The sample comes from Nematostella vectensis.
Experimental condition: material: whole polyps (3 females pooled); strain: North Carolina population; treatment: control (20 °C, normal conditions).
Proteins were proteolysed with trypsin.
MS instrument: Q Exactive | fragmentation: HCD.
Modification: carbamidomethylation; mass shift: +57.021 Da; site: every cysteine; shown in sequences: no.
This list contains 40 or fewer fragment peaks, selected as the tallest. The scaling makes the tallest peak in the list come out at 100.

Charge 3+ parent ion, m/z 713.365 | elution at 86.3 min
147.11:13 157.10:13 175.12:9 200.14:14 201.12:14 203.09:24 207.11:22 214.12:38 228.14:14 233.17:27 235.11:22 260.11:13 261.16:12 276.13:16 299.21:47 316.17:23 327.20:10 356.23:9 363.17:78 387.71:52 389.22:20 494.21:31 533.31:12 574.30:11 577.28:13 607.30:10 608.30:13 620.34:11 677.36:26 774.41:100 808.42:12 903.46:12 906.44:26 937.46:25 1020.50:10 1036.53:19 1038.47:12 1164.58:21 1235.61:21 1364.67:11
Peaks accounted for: 175.12 y1 +R, 533.31 y5, 620.34 y6 +S, 677.36 y7 +G, 774.41 y8 +P, 387.71 y8^2+, 1164.58 y11 +FNE, 906.44 y18^2+, 157.10 b2 +VG, 214.12 b3 +G, 327.20 b4 +I, 903.46 b10, 1364.67 b14, 299.21 a4, 201.12 internal SL, 228.14 internal GGI
Interpretation: VGGIGPDGHIAFNEPGSSLASR
Estimated confidence: near certain, 99%
Mods: none
Molecular formula: C92H144N28O31
Theoretical neutral mass: 2137.0552 Da
Share of listed intensity explained: 47%
Cleavages seen: 10 of 21
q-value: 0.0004
From protein: Glucosamine-6-phosphate isomerase (NEMVEDRAFT_v1g180131, A7RND1)
Position in protein: 135-156
Measured neutral mass: 2137.073 Da
Specificity: one end was not made by the enzyme
Stretches of unproven order: V1-G2, G5-I10, F12-E14, S18-S21